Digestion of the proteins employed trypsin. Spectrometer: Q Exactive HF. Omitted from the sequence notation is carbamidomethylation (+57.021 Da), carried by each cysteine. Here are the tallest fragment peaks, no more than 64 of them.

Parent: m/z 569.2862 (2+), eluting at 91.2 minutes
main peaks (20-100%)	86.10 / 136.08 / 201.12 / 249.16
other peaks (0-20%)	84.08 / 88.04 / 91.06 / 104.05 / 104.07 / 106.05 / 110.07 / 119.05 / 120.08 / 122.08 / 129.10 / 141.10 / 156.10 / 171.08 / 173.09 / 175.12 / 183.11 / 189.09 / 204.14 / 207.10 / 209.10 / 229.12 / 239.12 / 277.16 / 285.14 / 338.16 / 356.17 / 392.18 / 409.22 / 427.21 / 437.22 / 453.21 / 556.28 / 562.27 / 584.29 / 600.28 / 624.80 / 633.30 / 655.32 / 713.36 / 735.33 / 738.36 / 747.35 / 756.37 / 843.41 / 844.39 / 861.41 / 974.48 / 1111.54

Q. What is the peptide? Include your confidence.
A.
  YLDLAHFATS (almost certain)

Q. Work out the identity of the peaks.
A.
ion	m/z
y1 +S	106.05
y2 +T	207.10
y5 +HFA	562.27
y6 +A	633.30
y8 +DL	861.41
b2 +YL	277.16
b3 +D	392.18
b6 +LAH	713.36
y1-18	88.04
y2-18	189.09
y8-18	843.41
a2	249.16
int. AT	173.09
int. LD-28	201.12
int. AH	209.10
int. LD	229.12
int. HF	285.14
int. AHF	356.17
int. AHFA	427.21
int. DLAH	437.22
Imm-L/I	86.10
Imm-H	110.07
Imm-F	120.08
Imm-Y	136.08

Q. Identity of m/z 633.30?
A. Assignment for m/z 633.30: y6, i.e. the last 6 residues (AHFATS), charge 1+.